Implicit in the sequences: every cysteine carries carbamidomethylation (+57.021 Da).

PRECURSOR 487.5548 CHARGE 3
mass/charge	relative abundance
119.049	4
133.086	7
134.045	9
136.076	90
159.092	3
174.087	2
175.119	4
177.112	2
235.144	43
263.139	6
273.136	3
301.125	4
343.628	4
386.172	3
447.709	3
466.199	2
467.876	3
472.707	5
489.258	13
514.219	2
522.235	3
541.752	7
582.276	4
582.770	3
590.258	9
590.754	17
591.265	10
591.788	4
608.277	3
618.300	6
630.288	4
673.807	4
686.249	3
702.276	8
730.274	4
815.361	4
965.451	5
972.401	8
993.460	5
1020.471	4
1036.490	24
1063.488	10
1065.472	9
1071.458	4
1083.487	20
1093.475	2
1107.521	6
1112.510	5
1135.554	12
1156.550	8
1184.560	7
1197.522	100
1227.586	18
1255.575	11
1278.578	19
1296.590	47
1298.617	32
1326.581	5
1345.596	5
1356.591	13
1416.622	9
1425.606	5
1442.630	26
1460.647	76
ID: NSFIETLEGWAR + a calcium ion in place of two protons (+37.947 Da) (site open)
Est. probability: 40%
Other candidates: n/a
Observed mass: 1459.643 Da
Assigned peaks: 1460.647 -> p, 489.258 -> y4, 972.401 -> b8, 702.276 -> a6, 618.300 -> y5, 1112.510 -> y9, 730.274 -> b6, 673.807 -> y11 2+, 630.288 -> y10 2+, 175.119 -> y1, 159.092 -> Imm-W, 174.087 -> a2

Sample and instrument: Organism: Arabidopsis thaliana. Recorded for this sample: strain: Col-0; material: root; treatment: biotin 150 µM, 1 h; extract: streptavidin pull-down of biotinylated proteins. Peptides were generated by digestion with trypsin. Spectra were acquired on Q Exactive HF. Peaks come from MaxQuant's processed lists, in which most multiply charged fragments are given as 1+.